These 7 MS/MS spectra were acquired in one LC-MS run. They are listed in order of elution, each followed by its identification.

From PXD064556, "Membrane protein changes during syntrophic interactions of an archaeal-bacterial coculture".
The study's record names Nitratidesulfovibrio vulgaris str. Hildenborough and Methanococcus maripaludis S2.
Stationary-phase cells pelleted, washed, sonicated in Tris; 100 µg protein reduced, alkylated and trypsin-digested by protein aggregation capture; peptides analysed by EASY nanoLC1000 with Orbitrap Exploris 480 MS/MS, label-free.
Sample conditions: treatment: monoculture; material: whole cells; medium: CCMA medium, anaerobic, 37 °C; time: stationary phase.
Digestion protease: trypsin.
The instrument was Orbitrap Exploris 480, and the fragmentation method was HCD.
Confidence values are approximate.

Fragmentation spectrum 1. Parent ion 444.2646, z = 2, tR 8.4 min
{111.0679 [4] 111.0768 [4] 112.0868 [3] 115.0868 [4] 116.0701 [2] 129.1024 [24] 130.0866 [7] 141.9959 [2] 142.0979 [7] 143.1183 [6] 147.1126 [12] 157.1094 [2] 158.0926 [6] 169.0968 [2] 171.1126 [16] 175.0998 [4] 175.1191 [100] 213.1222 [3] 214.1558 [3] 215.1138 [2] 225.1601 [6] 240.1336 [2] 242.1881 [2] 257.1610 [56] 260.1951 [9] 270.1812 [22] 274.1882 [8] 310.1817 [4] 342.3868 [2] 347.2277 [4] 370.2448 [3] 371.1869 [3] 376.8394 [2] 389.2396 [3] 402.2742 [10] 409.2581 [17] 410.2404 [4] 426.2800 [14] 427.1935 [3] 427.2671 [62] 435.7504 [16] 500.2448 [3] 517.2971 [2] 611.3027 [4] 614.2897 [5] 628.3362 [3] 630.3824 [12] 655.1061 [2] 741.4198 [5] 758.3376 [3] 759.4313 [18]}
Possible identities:
- KEIQELK	confident, 99%
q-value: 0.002
Fragment matches:
- y1-H2O, 129.1024
- y6, 759.4313
- parent-NH3 2+, 435.7504
- y5, 630.3824
- y1, 147.1126
- y2, 260.1951
- y1-NH3, 130.0866
- b6, 741.4198
- b5-NH3, 611.3027
- b5, 628.3362
- y3, 389.2396
- y2-H2O, 242.1881
- b2-H2O, 240.1336
- y4, 517.2971

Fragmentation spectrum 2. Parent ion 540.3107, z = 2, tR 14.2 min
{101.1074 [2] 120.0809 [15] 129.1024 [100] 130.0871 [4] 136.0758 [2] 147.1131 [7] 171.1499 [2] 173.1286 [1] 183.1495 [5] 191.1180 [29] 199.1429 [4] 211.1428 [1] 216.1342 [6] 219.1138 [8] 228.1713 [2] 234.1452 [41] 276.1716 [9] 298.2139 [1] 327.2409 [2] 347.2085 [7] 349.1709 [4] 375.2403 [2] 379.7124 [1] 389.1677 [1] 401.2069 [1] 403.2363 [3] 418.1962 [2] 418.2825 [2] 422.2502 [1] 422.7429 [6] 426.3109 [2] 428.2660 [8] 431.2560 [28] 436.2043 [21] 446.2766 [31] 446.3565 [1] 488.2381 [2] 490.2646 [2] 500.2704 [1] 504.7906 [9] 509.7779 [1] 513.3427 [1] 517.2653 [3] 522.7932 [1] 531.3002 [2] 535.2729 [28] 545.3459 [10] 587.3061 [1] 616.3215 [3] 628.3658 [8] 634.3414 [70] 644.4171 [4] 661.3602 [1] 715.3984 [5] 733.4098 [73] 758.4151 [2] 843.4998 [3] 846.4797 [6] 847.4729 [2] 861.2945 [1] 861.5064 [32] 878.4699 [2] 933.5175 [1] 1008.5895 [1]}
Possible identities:
- AFKVVVSDSK	confident, 99%
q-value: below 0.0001
Fragment matches:
- y1-H2O, 129.1024
- y7, 733.4098
- y6, 634.3414
- y2, 234.1452
- y8, 861.5064
- b4, 446.2766
- a2, 191.1180
- y5, 535.2729
- y8 2+, 431.2560
- y4, 436.2043
- Imm-F, 120.0809
- b5, 545.3459
- y9 2+, 504.7906
- int FK, 276.1716
- b4-H2O, 428.2660
- b2, 219.1138
- b3, 347.2085
- y1, 147.1131
- b8, 846.4797
- y8-NH3 2+, 422.7429
- y2-H2O, 216.1342
- y7-H2O, 715.3984
- b6, 644.4171
- y3, 349.1709
- y1-NH3, 130.0871
- int VV, 199.1429
- y5-H2O, 517.2653
- y8-H2O, 843.4998
- y4-H2O, 418.1962
- a4, 418.2825
- int KVV, 327.2409
- int FKV, 375.2403
- int KV, 228.1713
- parent-H2O 2+, 531.3002
- int KVVV, 426.3109
- int VV-CO, 171.1499
- Imm-K, 101.1074
- int VSDS, 389.1677
- int VVV, 298.2139
- int VVSD, 401.2069
- y8-H2O 2+, 422.2502

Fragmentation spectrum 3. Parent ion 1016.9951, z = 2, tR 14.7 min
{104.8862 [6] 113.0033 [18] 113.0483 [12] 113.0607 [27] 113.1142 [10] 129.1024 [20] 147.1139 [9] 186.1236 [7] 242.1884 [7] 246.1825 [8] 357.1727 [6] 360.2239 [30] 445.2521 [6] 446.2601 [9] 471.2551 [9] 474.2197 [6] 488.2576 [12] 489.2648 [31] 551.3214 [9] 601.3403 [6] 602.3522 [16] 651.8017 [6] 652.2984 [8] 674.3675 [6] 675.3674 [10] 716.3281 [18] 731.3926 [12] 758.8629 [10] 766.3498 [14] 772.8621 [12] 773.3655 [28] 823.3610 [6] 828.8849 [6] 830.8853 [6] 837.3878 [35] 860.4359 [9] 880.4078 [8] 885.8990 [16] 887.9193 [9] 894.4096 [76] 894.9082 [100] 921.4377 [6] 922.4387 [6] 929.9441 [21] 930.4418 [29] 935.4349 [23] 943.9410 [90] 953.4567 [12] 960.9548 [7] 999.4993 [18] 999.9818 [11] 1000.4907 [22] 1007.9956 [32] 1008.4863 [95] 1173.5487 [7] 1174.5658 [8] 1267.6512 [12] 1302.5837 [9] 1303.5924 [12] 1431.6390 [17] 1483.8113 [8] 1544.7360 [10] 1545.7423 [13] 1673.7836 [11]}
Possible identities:
- IKMDYDRNHEEIENVK	confident, 99%
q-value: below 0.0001
Fragment matches:
- b14 2+ M+1, 894.9082
- parent-NH3 2+, 1008.4863
- b15 2+, 943.9410
- b14 2+, 894.4096
- b13 2+, 837.3878
- parent-H2O 2+, 1007.9956
- y4, 489.2648
- y3, 360.2239
- y12 2+, 773.3655
- b15-NH3 2+, 935.4349
- y1-H2O, 129.1024
- b11 2+, 716.3281
- b11, 1431.6390
- y5, 602.3522
- b14-NH3 2+, 885.8990
- b6, 766.3498
- y12, 1545.7423
- y10, 1267.6512
- b4, 488.2576
- y6, 731.3926
- b10 M+1, 1303.5924
- b12 2+, 772.8621
- b13, 1673.7836
- b12, 1544.7360
- b10, 1302.5837
- y7, 860.4359
- y1, 147.1139
- y4-H2O, 471.2551
- y2, 246.1825
- b10 2+ M+1, 652.2984
- b2, 242.1884
- b9, 1173.5487
- b7, 922.4387
- b10 2+, 651.8017
- y13 2+, 830.8853
- b13-NH3 2+, 828.8849

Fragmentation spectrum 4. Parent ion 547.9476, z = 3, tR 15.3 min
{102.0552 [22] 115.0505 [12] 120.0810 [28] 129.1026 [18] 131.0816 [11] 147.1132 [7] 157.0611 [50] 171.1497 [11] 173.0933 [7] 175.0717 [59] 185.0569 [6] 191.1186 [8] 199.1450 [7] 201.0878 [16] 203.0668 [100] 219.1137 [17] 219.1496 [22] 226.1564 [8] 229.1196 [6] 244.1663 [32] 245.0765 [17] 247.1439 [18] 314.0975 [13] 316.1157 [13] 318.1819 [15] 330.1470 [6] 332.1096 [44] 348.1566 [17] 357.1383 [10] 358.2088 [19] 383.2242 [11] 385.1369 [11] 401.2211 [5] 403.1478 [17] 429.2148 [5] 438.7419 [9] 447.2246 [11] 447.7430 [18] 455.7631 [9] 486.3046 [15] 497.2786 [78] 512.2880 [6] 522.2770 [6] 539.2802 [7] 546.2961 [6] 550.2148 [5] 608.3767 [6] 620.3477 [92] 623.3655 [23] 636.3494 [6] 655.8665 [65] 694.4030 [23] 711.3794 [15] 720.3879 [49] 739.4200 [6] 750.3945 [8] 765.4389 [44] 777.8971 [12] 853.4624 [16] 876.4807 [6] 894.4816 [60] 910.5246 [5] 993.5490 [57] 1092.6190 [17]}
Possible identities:
- SDEAFVVEAAHKNPK	confident, 99%
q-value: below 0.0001
Fragment matches:
- b2, 203.0668
- y11 2+, 620.3477
- y9 2+, 497.2786
- y12 2+, 655.8665
- y8, 894.4816
- a2, 175.0717
- y9, 993.5490
- y13 2+, 720.3879
- b3, 332.1096
- y7, 765.4389
- y2, 244.1663
- Imm-F, 120.0810
- y6, 694.4030
- y5, 623.3655
- int FV-CO, 219.1496
- Imm-E, 102.0552
- y3, 358.2088
- y8 2+, 447.7430
- y1-H2O, 129.1026
- int FV, 247.1439
- int AF, 219.1137
- int DE, 245.0765
- b4, 403.1478
- int EAF, 348.1566
- y10, 1092.6190
- int EA, 201.0878
- y13-H2O 2+, 711.3794
- int AFV, 318.1819
- y4, 486.3046
- int DEA, 316.1157
- b3-H2O, 314.0975
- y14 2+, 777.8971
- y7 2+, 383.2242
- int EAFV, 447.2246
- b4-H2O, 385.1369
- int VV-CO, 171.1497
- y8-H2O 2+, 438.7419
- int AF-CO, 191.1186
- y2-H2O, 226.1564
- int VV, 199.1450
- int EA-CO, 173.0933
- y1, 147.1132
- int VE, 229.1196
- int EAF-H2O, 330.1470
- b2-H2O, 185.0569
- b5, 550.2148

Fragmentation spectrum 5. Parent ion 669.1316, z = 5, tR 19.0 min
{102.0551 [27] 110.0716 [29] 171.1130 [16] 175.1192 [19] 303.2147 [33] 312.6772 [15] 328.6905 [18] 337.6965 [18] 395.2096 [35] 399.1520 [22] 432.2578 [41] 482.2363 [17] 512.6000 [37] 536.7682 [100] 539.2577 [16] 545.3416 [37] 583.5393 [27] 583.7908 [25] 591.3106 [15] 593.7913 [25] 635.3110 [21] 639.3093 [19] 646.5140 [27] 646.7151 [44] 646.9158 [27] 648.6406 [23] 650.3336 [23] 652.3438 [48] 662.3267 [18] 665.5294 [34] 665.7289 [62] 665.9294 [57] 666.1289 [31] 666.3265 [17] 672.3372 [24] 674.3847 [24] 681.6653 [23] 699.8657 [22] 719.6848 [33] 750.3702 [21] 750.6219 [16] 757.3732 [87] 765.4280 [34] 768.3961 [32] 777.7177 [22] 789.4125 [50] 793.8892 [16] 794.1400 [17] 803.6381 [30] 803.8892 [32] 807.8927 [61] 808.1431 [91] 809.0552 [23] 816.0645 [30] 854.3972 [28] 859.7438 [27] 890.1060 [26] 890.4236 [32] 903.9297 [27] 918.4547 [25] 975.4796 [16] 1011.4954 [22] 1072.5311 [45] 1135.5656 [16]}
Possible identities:
- IGSSHGIIMDNSDKDHVHVLNPGEDEIEKR	confident, 99%
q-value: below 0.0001
Fragment matches:
- y9 2+, 536.7682
- b21 3+, 757.3732
- parent-NH3 5+, 665.7289
- parent-NH3 5+ M+1, 665.9294
- y6, 789.4125
- b7, 652.3438
- y9, 1072.5311
- y29 5+ M+1, 646.7151
- y3, 432.2578
- y4, 545.3416
- y13 3+, 512.6000
- y6 2+, 395.2096
- parent-H2O 5+, 665.5294
- b8, 765.4280
- y2, 303.2147
- y13 2+, 768.3961
- parent-NH3 5+ M+2, 666.1289
- y21 3+, 816.0645
- Imm-H, 110.0716
- b16 2+, 854.3972
- b17 2+, 903.9297
- Imm-E, 102.0551
- y29 5+, 646.5140
- y29 5+ M+2, 646.9158
- y22 3+, 859.7438
- y10 2+, 593.7913
- y7, 918.4547
- y5, 674.3847
- y11 2+, 650.3336
- b19 3+, 681.6653
- b18 3+, 648.6406
- int PGED, 399.1520
- y20 3+, 777.7177
- b10, 1011.4954
- y12 2+, 699.8657
- y1, 175.1192
- y5 2+, 337.6965
- y5-H2O 2+, 328.6905
- parent-NH3 5+ M+3, 666.3265
- b5, 482.2363
- b6, 539.2577
- b21 2+, 1135.5656
- y8, 975.4796
- b2, 171.1130
- y15 3+, 591.3106

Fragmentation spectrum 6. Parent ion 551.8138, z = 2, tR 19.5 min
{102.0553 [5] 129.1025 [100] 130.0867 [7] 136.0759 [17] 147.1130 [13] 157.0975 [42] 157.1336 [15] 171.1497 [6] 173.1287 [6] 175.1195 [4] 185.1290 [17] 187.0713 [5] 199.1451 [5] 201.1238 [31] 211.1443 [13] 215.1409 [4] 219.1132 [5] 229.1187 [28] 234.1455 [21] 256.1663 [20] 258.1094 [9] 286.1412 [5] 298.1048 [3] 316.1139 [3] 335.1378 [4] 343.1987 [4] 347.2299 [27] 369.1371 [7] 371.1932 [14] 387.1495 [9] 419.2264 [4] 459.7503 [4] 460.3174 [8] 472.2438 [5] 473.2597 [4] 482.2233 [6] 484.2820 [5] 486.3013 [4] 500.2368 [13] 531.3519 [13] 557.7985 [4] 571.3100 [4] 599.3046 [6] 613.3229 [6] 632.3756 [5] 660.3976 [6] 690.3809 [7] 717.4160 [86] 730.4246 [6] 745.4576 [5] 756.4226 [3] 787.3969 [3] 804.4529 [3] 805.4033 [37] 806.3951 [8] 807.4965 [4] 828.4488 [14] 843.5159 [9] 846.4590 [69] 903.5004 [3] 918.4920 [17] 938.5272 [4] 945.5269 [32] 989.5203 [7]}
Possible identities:
- GVVEGEAIISK with an M+1 precursor	fairly confident, 90%
Fragment matches:
- a2, 129.1025
- y7, 717.4160
- y8, 846.4590
- b2, 157.0975
- y9, 945.5269
- int IS, 201.1238
- int VE, 229.1187
- y3, 347.2299
- y2, 234.1455
- b3, 256.1663
- int AI, 185.1290
- int AI-CO, 157.1336
- y8-H2O, 828.4488
- int GEAI, 371.1932
- y5, 531.3519
- y1, 147.1130
- int GEA, 258.1094
- int EGEA, 387.1495
- y4, 460.3174
- y1-NH3, 130.0867
- y6, 660.3976
- int VV-CO, 171.1497
- int IS-CO, 173.1287
- Imm-E, 102.0553
- int VEG, 286.1412
- int VV, 199.1451
- int EG, 187.0713
- int EGE-H2O, 298.1048
- int EGE, 316.1139

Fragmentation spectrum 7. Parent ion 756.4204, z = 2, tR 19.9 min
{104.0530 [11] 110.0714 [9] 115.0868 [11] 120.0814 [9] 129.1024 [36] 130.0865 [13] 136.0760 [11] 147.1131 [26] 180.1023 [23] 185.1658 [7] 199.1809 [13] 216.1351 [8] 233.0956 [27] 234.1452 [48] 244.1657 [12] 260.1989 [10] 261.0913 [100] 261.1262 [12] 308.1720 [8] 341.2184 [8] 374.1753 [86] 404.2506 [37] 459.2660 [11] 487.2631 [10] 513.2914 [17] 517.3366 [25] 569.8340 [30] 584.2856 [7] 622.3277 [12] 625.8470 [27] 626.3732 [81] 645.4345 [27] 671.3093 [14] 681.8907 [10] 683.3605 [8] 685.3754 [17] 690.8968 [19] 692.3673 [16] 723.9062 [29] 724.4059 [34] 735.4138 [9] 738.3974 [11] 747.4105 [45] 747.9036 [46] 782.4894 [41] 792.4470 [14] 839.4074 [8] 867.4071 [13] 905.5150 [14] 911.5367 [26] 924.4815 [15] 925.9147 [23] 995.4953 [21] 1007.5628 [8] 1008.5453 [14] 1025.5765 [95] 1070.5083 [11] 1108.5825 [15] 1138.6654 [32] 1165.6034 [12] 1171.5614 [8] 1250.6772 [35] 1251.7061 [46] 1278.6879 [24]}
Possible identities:
- MELINEHKIGISK	confident, 99%
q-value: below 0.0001
Fragment matches:
- b2, 261.0913
- y9, 1025.5765
- b3, 374.1753
- y11 2+, 626.3732
- y2, 234.1452
- parent-NH3 2+, 747.9036
- parent-H2O 2+, 747.4105
- y7, 782.4894
- y4, 404.2506
- y1-H2O, 129.1024
- y10, 1138.6654
- y10 2+, 569.8340
- a2, 233.0956
- y6, 645.4345
- y8, 911.5367
- y1, 147.1131
- y5, 517.3366
- b11, 1278.6879
- b8, 995.4953
- y12 2+, 690.8968
- y9 2+, 513.2914
- b9, 1108.5825
- y9-NH3, 1008.5453
- b7, 867.4071
- y1-NH3, 130.0865
- b10, 1165.6034
- Imm-M, 104.0530
- a4, 459.2660
- b4, 487.2631
- y12-H2O 2+, 681.8907
- Imm-H, 110.0714
- y2-H2O, 216.1351
- int LIN, 341.2184
- a7, 839.4074
- y9-H2O, 1007.5628
- b12 2+, 683.3605